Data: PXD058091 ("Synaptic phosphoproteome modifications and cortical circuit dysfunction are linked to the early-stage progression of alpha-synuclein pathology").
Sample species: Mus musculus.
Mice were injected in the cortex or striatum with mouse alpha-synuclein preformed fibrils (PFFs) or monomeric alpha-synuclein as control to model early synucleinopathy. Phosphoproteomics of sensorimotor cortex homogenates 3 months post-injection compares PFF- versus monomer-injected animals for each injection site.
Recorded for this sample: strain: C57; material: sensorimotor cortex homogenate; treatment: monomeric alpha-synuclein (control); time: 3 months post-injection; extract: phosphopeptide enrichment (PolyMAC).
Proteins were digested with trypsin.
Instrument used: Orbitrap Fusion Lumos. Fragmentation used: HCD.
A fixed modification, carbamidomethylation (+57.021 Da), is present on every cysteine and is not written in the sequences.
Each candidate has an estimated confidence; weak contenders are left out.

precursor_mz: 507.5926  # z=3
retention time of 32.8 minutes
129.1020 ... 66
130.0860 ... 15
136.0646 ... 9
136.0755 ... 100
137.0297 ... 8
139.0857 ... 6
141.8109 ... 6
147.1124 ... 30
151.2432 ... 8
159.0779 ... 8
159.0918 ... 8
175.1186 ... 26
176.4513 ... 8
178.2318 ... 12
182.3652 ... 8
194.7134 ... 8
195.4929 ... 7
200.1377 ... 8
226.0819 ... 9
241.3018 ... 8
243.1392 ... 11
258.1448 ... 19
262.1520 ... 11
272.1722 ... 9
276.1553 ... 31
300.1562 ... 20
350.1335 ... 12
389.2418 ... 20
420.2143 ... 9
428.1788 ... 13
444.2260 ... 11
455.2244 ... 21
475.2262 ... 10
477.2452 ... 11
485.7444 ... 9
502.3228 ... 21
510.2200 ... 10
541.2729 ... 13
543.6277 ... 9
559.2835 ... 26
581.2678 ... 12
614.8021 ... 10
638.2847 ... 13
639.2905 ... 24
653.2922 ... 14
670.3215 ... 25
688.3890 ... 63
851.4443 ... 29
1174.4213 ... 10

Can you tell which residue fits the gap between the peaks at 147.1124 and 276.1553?
The spacing comes out at 129.0429. That corresponds to glutamate (E), residue mass 129.0426.

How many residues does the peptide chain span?
13 residues in total.

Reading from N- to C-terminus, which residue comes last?
Lysine, i.e. K.

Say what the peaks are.
147.1124,y1
276.1553,y2
389.2418,y3
502.3228,y4
688.3890,y6
851.4443,y7
455.2244,b4
670.3215,b6
510.2200,b9(2+)
129.1020,y1-H2O
130.0860,y1-NH3
258.1448,y2-H2O
653.2922,b6-NH3
614.8021,b11-NH3(2+)
300.1562,internal GEL
350.1335,internal YGE
428.1788,internal PDSQ
136.0755,imm(Y)

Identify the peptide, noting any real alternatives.
KNPDSQYGELIEK (very strong)

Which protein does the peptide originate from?
UMP-CMP kinase (Cmpk1, Q9DBP5), residues 43 to 55.

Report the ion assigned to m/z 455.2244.
The signal at m/z 455.2244 is annotated b4: the first 4 residues (KNPD), charge 1+.

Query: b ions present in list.
b4, b6 and b9.

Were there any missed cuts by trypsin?
Number missed: 1, directly after K1.